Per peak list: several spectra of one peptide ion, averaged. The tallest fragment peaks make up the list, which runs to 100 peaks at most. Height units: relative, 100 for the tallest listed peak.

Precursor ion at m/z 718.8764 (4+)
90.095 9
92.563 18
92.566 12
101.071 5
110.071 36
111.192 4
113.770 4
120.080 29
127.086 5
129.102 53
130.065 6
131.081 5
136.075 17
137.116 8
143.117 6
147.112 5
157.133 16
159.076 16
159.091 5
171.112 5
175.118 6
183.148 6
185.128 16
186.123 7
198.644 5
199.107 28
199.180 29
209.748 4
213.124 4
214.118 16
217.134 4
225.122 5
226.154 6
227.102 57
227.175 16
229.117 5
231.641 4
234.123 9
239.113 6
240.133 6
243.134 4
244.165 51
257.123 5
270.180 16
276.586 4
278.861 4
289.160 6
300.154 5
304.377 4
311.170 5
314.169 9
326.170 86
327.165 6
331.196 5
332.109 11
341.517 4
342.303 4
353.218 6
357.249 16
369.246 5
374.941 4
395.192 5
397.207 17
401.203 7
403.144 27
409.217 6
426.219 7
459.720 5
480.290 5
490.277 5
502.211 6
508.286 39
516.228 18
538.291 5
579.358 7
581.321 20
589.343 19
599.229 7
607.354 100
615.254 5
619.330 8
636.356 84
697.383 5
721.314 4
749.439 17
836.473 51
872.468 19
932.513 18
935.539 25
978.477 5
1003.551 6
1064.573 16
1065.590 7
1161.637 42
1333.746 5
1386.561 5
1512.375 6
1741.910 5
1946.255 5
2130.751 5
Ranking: {"LIKYSDN[+0.9840]GSTLSAVNFPEVSLPLHGGR": "uncertain", "LIKYSDNGSTLSAVN[+0.9840]FPEVSLPLHGGR": "outside chance"}
Protein's organism: Escherichia coli
Explained peaks for the leading candidate:
326.170: internal-PEV
636.356: y6
836.473: y8
1161.637: y11
110.071: imm(H)
120.080: imm(F)
199.180: a2
935.539: y9
581.321: y11^2
749.439: y7
136.075: imm(Y)
1064.573: y10
227.175: b2
619.330: y6-NH3
1065.590: y10 isotope
426.219: y4
175.118: y1
289.160: y3

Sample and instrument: Sample organism: Escherichia coli. The fragments were produced by HCD.